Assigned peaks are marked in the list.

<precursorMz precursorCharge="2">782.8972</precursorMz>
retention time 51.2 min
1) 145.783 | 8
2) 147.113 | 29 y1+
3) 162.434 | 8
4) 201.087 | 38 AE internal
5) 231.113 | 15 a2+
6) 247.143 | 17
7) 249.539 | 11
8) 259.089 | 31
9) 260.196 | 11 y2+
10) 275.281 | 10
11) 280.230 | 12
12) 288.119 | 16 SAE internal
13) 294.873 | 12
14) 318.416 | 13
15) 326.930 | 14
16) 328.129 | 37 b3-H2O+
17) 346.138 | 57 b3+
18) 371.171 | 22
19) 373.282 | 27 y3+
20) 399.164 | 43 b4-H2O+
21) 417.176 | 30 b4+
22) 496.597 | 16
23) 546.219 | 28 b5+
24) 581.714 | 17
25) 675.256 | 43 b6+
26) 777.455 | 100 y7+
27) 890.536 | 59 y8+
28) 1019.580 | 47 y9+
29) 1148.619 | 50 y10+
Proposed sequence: (pyro)-QFSAEEISSMVLIK [high, 99%]
Modifications: cyclisation to pyroglutamate on the N-terminus | Elemental formula: C70H113N15O23S | Mass error: -3.6 ppm | Matched intensity: 77% | Bonds covered: 8 of 13 | Measured neutral mass: 1563.780 Da | Residues whose order the peaks leave open: Q1-S3, S8-V11

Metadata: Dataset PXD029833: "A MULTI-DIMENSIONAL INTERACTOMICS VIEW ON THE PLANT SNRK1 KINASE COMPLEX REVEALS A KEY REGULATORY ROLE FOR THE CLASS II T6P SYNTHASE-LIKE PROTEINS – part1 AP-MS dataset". Origin (species): Arabidopsis thaliana. GSrhino tag affinity purification on IgG magnetic beads from total protein extracts (some with DSP cross-linking or digitonin, or TAP), on-bead or in-solution Trypsin/Lys-C digestion, label-free LC-MS/MS on LTQ Orbitrap Velos or Q Exactive. The proteins underwent trypsin digestion.